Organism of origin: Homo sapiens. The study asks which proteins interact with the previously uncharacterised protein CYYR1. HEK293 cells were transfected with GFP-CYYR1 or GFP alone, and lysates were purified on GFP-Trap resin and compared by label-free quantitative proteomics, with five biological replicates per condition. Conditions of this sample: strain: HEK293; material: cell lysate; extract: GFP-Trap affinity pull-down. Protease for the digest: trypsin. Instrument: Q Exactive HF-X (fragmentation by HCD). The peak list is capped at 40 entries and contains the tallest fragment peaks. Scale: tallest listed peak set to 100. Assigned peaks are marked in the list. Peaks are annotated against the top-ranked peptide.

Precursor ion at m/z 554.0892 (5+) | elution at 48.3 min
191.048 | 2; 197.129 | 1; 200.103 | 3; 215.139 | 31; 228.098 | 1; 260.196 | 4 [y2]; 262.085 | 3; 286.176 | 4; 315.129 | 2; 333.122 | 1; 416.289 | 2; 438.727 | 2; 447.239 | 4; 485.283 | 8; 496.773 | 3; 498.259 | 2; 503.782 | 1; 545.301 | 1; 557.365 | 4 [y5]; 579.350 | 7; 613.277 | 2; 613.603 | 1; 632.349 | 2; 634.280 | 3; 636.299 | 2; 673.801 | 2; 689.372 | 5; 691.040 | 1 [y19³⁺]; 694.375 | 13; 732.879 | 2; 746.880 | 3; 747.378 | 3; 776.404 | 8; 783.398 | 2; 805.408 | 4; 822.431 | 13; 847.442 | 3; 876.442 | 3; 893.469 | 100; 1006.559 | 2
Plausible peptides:
* TEHASGIGDHSQHGPGWTLLKPSLIK - 60%
Measured neutral mass: 2765.410 Da
Apparently also in the isolation window: TIAQDYGVLK (2+), giving 215.139 b2, 286.176 b3, 416.289 y4, 579.350 y5, 694.375 y6, 822.431 y7, 893.469 y8, 1006.559 y9